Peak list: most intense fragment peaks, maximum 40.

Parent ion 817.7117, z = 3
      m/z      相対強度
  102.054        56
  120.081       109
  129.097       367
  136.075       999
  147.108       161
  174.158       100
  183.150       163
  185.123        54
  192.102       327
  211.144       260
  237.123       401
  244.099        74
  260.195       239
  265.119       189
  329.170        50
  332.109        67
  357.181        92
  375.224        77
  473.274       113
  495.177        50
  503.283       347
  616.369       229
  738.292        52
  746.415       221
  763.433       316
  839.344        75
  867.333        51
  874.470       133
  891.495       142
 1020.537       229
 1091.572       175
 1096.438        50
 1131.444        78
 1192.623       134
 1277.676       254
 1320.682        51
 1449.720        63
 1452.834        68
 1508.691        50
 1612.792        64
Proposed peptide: YTDDESKYEQTAEQFLGADIK (confidence 0.99)
Mods: none
Molecular formula: C107H159N25O41
Monoisotopic mass: 2450.1125 Da
Matched intensity: 66%
Order not fixed by the main ion series: Y1-T2, E5-K7, G17-A18, I20-K21
Ions assigned: 102.05 = immonium E, 120.08 = immonium F, 136.08 = immonium Y, 237.12 = a2, 260.20 = y2, 265.12 = b2, 332.11 = int TDD, 375.22 = y3, 495.18 = b4, 503.28 = y5, 616.37 = y6, 746.42 = y7-NH3, 763.43 = y7, 839.34 = b7, 874.47 = y8-NH3, 891.50 = y8, 1020.54 = y9, 1091.57 = y10, 1131.44 = b9, 1192.62 = y11, 1320.68 = y12, 1449.72 = y13, 1612.79 = y14

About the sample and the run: Digestion was done with trypsin.